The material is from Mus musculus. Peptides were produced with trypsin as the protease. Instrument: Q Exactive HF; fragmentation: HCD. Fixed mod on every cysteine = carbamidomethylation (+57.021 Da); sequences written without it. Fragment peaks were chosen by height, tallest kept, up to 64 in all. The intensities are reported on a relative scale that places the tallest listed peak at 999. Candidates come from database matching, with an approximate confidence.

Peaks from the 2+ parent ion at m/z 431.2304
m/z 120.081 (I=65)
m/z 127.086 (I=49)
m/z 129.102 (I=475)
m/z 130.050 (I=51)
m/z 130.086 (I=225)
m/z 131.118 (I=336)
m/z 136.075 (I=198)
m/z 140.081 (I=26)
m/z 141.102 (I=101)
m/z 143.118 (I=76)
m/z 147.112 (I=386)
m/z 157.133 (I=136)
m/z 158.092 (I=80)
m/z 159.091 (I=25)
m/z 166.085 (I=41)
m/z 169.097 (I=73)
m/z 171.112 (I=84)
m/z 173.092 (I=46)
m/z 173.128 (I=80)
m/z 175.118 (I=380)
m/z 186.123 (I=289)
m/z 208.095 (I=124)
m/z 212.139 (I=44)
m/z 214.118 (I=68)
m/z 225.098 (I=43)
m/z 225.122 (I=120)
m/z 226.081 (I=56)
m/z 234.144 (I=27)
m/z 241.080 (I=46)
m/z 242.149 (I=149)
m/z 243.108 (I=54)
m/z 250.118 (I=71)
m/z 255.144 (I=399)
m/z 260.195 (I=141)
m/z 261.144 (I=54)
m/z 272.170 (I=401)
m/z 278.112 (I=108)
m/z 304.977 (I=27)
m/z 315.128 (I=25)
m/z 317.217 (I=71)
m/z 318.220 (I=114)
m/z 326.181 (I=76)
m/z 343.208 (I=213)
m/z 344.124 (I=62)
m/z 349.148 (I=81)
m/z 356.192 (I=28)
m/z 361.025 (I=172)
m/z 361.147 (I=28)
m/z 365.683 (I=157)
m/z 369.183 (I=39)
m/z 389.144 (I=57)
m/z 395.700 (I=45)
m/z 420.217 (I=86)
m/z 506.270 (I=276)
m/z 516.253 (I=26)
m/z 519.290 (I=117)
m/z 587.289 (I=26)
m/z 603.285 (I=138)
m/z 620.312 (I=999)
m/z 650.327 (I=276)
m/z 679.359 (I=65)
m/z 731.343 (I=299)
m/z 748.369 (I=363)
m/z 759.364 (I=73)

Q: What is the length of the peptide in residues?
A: Its length is 7 residues.

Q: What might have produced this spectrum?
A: IQNYAPR
P(correct): 99%

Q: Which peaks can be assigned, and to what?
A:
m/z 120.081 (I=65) ?
m/z 127.086 (I=49) ?
m/z 129.102 (I=475) ?
m/z 130.050 (I=51) ?
m/z 130.086 (I=225) ?
m/z 131.118 (I=336) ?
m/z 136.075 (I=198) imm Y
m/z 140.081 (I=26) ?
m/z 141.102 (I=101) AP-CO internal
m/z 143.118 (I=76) ?
m/z 147.112 (I=386) ?
m/z 157.133 (I=136) ?
m/z 158.092 (I=80) y1-NH3
m/z 159.091 (I=25) ?
m/z 166.085 (I=41) ?
m/z 169.097 (I=73) AP internal
m/z 171.112 (I=84) ?
m/z 173.092 (I=46) ?
m/z 173.128 (I=80) ?
m/z 175.118 (I=380) y1
m/z 186.123 (I=289) ?
m/z 208.095 (I=124) ?
m/z 212.139 (I=44) ?
m/z 214.118 (I=68) ?
m/z 225.098 (I=43) ?
m/z 225.122 (I=120) b2-NH3
m/z 226.081 (I=56) ?
m/z 234.144 (I=27) ?
m/z 241.080 (I=46) ?
m/z 242.149 (I=149) b2
m/z 243.108 (I=54) QN internal
m/z 250.118 (I=71) NY-CO internal
m/z 255.144 (I=399) y2-NH3
m/z 260.195 (I=141) ?
m/z 261.144 (I=54) ?
m/z 272.170 (I=401) y2
m/z 278.112 (I=108) NY internal
m/z 304.977 (I=27) ?
m/z 315.128 (I=25) ?
m/z 317.217 (I=71) ?
m/z 318.220 (I=114) ?
m/z 326.181 (I=76) y3-NH3
m/z 343.208 (I=213) y3
m/z 344.124 (I=62) ?
m/z 349.148 (I=81) NYA internal
m/z 356.192 (I=28) b3
m/z 361.025 (I=172) ?
m/z 361.147 (I=28) ?
m/z 365.683 (I=157) ?
m/z 369.183 (I=39) ?
m/z 389.144 (I=57) ?
m/z 395.700 (I=45) ?
m/z 420.217 (I=86) ?
m/z 506.270 (I=276) y4
m/z 516.253 (I=26) ?
m/z 519.290 (I=117) ?
m/z 587.289 (I=26) ?
m/z 603.285 (I=138) y5-NH3
m/z 620.312 (I=999) y5
m/z 650.327 (I=276) ?
m/z 679.359 (I=65) ?
m/z 731.343 (I=299) y6-NH3
m/z 748.369 (I=363) y6
m/z 759.364 (I=73) ?

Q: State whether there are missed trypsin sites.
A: No.

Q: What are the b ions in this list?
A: b2 and b3.